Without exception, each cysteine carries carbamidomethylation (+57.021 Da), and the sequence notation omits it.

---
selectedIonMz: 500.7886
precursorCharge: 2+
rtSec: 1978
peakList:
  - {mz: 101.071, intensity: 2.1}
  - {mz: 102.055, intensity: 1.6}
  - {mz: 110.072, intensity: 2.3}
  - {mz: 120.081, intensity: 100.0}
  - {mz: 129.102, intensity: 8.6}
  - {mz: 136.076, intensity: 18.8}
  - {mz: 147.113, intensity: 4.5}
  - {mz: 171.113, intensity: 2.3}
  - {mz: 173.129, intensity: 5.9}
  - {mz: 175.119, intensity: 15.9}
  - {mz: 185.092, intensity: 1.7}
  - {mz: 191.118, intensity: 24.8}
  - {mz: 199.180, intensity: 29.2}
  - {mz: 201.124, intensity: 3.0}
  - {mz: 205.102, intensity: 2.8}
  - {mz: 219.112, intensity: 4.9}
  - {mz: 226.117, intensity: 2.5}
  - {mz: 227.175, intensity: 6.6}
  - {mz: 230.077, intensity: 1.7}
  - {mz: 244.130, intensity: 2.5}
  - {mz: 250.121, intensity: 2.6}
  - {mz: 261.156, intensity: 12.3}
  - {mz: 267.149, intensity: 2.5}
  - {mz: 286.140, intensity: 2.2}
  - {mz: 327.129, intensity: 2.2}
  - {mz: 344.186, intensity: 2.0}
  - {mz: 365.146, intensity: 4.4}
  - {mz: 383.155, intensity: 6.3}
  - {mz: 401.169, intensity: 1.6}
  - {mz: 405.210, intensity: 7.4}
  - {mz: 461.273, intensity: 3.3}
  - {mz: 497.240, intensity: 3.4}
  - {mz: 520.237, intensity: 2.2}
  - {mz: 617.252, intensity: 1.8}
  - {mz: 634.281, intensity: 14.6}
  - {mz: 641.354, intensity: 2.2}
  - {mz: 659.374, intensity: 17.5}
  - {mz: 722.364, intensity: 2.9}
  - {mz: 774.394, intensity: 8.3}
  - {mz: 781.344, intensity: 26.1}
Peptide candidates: {"IIDPTSINK": "medium, 65%", "IIDPTSLNK": "very low, 30%"}
I/L variants: identical fragment masses.
Precursor neutral mass: 999.563 Da
Fragment assignments (best match):
| m/z | ion |
|---|---|
| 129.102 | y1-H2O |
| 147.113 | y1 |
| 199.180 | a2 |
| 227.175 | b2 |
| 244.130 | y2-NH3 |
| 261.156 | y2 |
| 286.140 | internal-PTS |
| 401.169 | internal-DPTS |
| 461.273 | y4 |
| 659.374 | y6 |
| 774.394 | y7 |
Likely also present: AFFNDTER [z=2] - y1 175.119, b2 219.112, y3 405.210, y4 520.237, y5 634.281, y6 781.344

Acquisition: Sample conditions: organism: Treponema pedis; material: cell pellet. Proteolytic enzyme: trypsin. Mass spectrometer used: Q Exactive.